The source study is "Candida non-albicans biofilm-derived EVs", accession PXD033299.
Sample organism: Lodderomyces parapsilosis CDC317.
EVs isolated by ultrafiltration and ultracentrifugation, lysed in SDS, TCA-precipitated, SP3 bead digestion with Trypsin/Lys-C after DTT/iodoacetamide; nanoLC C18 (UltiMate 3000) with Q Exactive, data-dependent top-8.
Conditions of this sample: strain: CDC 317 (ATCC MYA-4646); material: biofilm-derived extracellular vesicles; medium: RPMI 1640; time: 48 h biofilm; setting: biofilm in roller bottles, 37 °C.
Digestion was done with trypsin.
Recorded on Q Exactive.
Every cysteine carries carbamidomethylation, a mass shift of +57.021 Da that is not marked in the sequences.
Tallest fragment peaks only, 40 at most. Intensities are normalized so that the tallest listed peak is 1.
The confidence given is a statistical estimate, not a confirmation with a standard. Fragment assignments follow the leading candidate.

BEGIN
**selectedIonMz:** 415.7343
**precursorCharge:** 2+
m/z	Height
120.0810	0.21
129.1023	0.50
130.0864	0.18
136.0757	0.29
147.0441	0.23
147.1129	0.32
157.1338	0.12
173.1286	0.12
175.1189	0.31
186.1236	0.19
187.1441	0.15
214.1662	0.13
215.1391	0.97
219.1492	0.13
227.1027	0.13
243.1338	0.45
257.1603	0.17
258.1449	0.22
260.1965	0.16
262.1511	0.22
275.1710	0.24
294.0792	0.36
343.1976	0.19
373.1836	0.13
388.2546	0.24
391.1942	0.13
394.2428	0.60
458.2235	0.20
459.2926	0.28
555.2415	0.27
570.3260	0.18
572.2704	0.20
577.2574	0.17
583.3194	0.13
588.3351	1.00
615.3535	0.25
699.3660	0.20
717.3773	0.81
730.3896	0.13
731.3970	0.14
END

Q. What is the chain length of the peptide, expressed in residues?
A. Peptide length = 7 residues.

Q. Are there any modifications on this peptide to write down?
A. No modifications to list.

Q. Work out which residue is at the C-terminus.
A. Lysine, written K.

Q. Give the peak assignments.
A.
- 129.1023: y_1-H2O
- 130.0864: y_1-NH3
- 147.1129: y_1
- 215.1391: a_2
- 243.1338: b_2
- 257.1603: y_2-H2O
- 258.1449: y_2-NH3
- 275.1710: y_2
- 388.2546: y_3
- 459.2926: y_4
- 570.3260: y_5-H2O
- 588.3351: y_5
- 699.3660: y_6-H2O
- 717.3773: y_6

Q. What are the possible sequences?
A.
- LEEALQK, 0.99

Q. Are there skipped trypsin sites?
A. Missed cleavages: none.